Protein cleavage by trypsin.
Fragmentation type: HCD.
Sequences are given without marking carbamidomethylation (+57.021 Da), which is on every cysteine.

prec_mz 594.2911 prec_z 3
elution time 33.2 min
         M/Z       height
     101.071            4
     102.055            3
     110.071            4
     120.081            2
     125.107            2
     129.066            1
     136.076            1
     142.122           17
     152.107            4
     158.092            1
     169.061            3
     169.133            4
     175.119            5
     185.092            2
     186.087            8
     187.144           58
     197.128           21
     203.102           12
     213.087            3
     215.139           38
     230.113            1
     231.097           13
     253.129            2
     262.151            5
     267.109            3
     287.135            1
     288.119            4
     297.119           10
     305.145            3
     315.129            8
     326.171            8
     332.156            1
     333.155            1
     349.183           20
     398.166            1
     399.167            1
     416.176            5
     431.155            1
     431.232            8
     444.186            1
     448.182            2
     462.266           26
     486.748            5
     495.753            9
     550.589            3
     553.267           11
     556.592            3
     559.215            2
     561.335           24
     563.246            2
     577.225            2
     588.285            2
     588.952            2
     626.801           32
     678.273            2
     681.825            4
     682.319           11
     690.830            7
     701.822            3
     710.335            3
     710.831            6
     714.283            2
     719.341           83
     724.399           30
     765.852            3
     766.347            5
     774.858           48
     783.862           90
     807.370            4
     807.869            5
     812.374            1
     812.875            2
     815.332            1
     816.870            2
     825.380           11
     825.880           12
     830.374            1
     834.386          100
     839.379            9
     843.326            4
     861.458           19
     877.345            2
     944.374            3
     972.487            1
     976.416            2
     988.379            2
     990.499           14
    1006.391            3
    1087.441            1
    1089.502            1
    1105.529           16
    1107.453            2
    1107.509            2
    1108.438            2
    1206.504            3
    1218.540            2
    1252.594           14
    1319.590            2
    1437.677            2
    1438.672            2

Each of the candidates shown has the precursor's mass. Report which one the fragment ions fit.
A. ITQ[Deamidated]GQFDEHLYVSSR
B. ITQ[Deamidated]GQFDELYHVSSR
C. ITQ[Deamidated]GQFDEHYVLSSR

Final answer: C, ITQ[Deamidated]GQFDEHYVLSSR. Matched ions (b and y): 18 for A, 17 for B and 21 for C.

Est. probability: 0.99
Identified fragments: 175.12 -> y1, 262.15 -> y2, 349.18 -> y3, 462.27 -> y4, 561.34 -> y5, 724.40 -> y6, 861.46 -> y7, 431.23 -> y7²⁺, 990.50 -> y8, 495.75 -> y8²⁺, 1105.53 -> y9, 553.27 -> y9²⁺, 1252.59 -> y10, 626.80 -> y10²⁺, 690.83 -> y11²⁺, 1437.68 -> y12, 719.34 -> y12²⁺, 783.86 -> y13²⁺, 834.39 -> y14²⁺, 556.59 -> y14³⁺, 215.14 -> b2, 1319.59 -> b11, 158.09 -> y1-NH3, 332.16 -> y3-NH3, 972.49 -> y8-H2O, 486.75 -> y8-H2O²⁺, 681.83 -> y11-H2O²⁺, 682.32 -> y11-NH3²⁺, 710.34 -> y12-H2O²⁺, 710.83 -> y12-NH3²⁺, 774.86 -> y13-H2O²⁺, 825.38 -> y14-H2O²⁺, 825.88 -> y14-NH3²⁺, 197.13 -> b2-H2O, 326.17 -> b3-H2O, 187.14 -> a2, 588.29 -> parent-H2O³⁺, 186.09 -> int GQ, 203.10 -> int TQ[Deamidated]-CO, 213.09 -> int TQ[Deamidated]-H2O, 231.10 -> int TQ[Deamidated], 267.11 -> int EH, 288.12 -> int TQ[Deamidated]G, 315.13 -> int Q[Deamidated]GQ, 333.16 -> int GQF, 416.18 -> int TQ[Deamidated]GQ, 448.18 -> int GQFD, 101.07 -> immonium Q, 102.06 -> immonium E, 110.07 -> immonium H, 120.08 -> immonium F, 136.08 -> immonium Y, 1438.67 -> y12 M+1